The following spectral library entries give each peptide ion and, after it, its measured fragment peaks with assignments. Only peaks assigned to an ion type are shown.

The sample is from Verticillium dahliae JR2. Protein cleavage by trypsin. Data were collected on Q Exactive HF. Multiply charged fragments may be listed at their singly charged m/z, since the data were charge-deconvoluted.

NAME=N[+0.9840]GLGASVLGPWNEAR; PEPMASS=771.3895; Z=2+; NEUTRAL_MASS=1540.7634
129.066   3 = int. GA
143.118   5 = int. GL-CO
159.092   1 = imm. W
171.113   5 = int. GL
173.056   3 = b2
175.119   9 = y1
216.098   3 = int. GAS
228.134   4 = int. GLG
244.092   3 = int. NE
246.156   9 = y2
258.144   4 = a3
286.141   7 = b3
299.171   4 = int. GLGA
315.166   3 = a4
343.162   10 = b4
375.197   2 = y3
386.203   8 = a5
414.199   9 = b5
473.234   1 = a6
489.240   3 = y4
501.233   4 = b6
582.287   11 = b7-H2O
600.299   3 = b7
695.371   3 = b8-H2O
812.375   6 = y7-NH3
829.396   100 = y7
942.480   78 = y8
1041.553   23 = y9
1128.580   44 = y10
1199.628   5 = y11
1256.636   19 = y12
P(correct): 99%

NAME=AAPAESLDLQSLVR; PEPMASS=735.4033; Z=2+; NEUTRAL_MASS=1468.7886
115.087   10 = a2
141.102   53 = int. AP-CO
143.082   7 = b2
169.097   86 = int. AP
173.092   2 = int. AE-CO
175.119   26 = y1
201.087   5 = int. AE
201.124   3 = int. SL
217.081   2 = int. ES
240.135   16 = b3
274.188   12 = y2
288.118   4 = int. AES
298.140   76 = int. PAE
311.171   6 = b4
357.176   2 = int. DLQ
369.177   6 = int. APAE
385.172   25 = int. PAES
387.271   4 = y3
412.219   2 = a5
440.212   3 = b5
470.264   7 = int. LDLQ
474.303   25 = y4
498.254   6 = int. PAESL
602.363   35 = y5
613.283   17 = int. PAESLD
715.446   46 = y6
830.474   87 = y7
943.559   43 = y8
1012.577   3 = y9-H2O
1013.567   2 = y9-NH3
1030.589   100 = y9
1141.622   12 = y10-H2O
1159.632   80 = y10
1212.653   3 = y11-H2O
1230.668   58 = y11
1309.708   14 = y12-H2O
1327.723   76 = y12
P(correct): 99%

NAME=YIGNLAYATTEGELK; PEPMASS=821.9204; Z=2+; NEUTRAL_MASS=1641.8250
129.103   9 = y1-H2O
130.087   5 = y1-NH3
136.076   61 = imm. Y
147.113   10 = y1
172.072   10 = int. GN
200.139   5 = int. NL-CO
228.135   5 = int. NL
249.160   100 = a2
260.197   13 = y2
277.155   30 = b2
285.156   29 = int. IGN
334.176   8 = b3
356.192   8 = int. GNLA
371.228   4 = y3-H2O
398.238   4 = int. IGNL
420.224   7 = a4
431.192   11 = b4-NH3
446.261   24 = y4
448.219   13 = b4
533.309   7 = a5
544.278   11 = b5-NH3
561.306   8 = b5
575.305   9 = y5
615.317   7 = b6-NH3
632.335   5 = b6
676.352   16 = y6
777.399   30 = y7
813.399   4 = p-NH3++
848.436   42 = y8
993.483   4 = y9-H2O
1011.498   70 = y9
1082.537   77 = y10
1195.623   19 = y11
1309.657   5 = y12
1349.655   8 = y13-NH3
1366.685   52 = y13
P(correct): 99%

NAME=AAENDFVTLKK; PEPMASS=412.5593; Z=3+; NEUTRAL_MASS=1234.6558
86.097   26 = imm. L/I
102.056   23 = imm. E
115.087   90 = a2
120.081   100 = imm. F
129.103   99 = y1-H2O
130.086   18 = y1-NH3
143.082   48 = b2
147.113   32 = y1
173.092   31 = int. AE-CO
187.144   11 = int. TL-CO
201.087   30 = int. AE
201.123   12 = int. VT
202.083   9 = int. ND-CO
215.138   5 = int. TL
226.082   22 = int. EN-H2O
230.077   11 = int. ND
235.107   12 = int. DF-CO
242.185   12 = int. LK
244.092   4 = int. EN
257.197   10 = y2-H2O
263.102   4 = int. DF
272.124   3 = b3
275.208   50 = y2
341.110   25 = int. END-H2O
343.232   3 = int. TLK
359.117   9 = int. END
377.145   9 = int. NDF
388.292   13 = y3
482.774   9 = y8++
489.339   80 = y4
501.193   12 = b5
570.397   4 = y5-H2O
588.407   39 = y5
735.475   25 = y6
850.507   21 = y7
964.542   20 = y8
1075.577   17 = y9-H2O
P(correct): 99%

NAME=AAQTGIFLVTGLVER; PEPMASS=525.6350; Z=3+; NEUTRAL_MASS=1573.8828
115.087   7 = a2
120.081   20 = imm. F
143.081   7 = b2
143.118   3 = int. GI-CO
158.092   1 = y1-NH3
159.076   4 = int. TG
171.112   2 = int. GI
173.129   4 = int. VT-CO
175.119   17 = y1
185.165   4 = int. LV-CO
200.103   2 = int. AQ
201.124   4 = int. VT
212.103   3 = int. QT-H2O
213.159   1 = int. LV
229.119   2 = int. VE
230.113   2 = int. QT
233.166   5 = int. IF-CO
261.159   5 = int. IF
270.181   1 = int. GLV
271.140   3 = b3
272.161   11 = int. TGI
287.135   7 = y2-NH3
304.162   6 = y2
318.180   4 = int. GIF
371.229   3 = int. LVTG
386.200   2 = y3-NH3
401.216   2 = a5
411.198   1 = b5-H2O
419.227   4 = int. TGIF
429.210   3 = b5
514.299   2 = a6
516.315   15 = y4
542.294   9 = b6
573.336   62 = y5
656.370   4 = y6-H2O
661.368   2 = a7
671.349   13 = b7-H2O
674.384   100 = y6
689.363   11 = b7
755.439   7 = y7-H2O
773.452   32 = y7
784.430   6 = b8-H2O
802.449   3 = b8
886.542   6 = y8
1033.603   5 = y9
P(correct): 99%